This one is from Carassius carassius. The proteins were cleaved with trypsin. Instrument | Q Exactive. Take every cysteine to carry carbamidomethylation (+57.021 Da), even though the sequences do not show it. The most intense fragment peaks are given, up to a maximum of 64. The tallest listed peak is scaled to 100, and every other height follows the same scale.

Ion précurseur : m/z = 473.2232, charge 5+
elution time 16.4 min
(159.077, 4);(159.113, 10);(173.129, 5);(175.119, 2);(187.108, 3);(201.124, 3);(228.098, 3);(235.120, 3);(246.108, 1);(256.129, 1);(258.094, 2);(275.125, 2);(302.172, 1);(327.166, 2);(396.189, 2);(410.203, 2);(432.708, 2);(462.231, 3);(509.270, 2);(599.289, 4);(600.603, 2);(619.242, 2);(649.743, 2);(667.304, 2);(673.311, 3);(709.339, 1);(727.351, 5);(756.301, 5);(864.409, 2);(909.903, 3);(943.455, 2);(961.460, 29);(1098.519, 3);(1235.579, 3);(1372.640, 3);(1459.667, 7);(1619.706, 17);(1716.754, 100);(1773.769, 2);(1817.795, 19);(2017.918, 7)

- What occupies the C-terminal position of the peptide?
  The residue is arginine (R).

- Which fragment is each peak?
  175.119 [y1 +R] | 462.231 [y4 +SAE] | 599.289 [y5 +H] | 727.351 [y6 +Q] | 864.409 [y7 +H] | 432.708 [y7^2+] | 961.460 [y8 +P] | 1098.519 [y9 +H] | 1235.579 [y10 +H] | 1372.640 [y11 +H] | 1459.667 [y12 +S] | 1619.706 [y13 +C] | 1716.754 [y14 +P] | 1817.795 [y15 +T] | 2017.918 [y17 +SL] | 673.311 [y17^3+] | 159.077 [b2 +SA] | 246.108 [b3 +S] | 709.339 [y6-H2O] | 943.455 [y8-H2O] | 228.098 [b3-H2O] | 327.166 [b4-H2O] | 159.113 [internal SV-CO] | 173.129 [internal SL-CO] | 187.108 [internal SV] | 201.124 [internal SL] | 235.120 [internal HP] | 275.125 [internal HH] | 302.172 [internal SLT] | 619.242 [internal PCSHH] | 756.301 [internal PCSHHH]

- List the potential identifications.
  SASVSLTPCSHHHPHQHSAER
How sure: 99%

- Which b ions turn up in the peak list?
  b2 and b3.

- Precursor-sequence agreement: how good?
  The calculated value is m/z 473.2229, and the resulting error is +0.6 ppm.

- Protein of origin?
  MAP7 domain-containing protein 1-like isoform X1 (LOC113119930, A0A6P6RJM3, Carassius auratus), residues 289 to 309.

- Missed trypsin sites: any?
  Zero missed sites.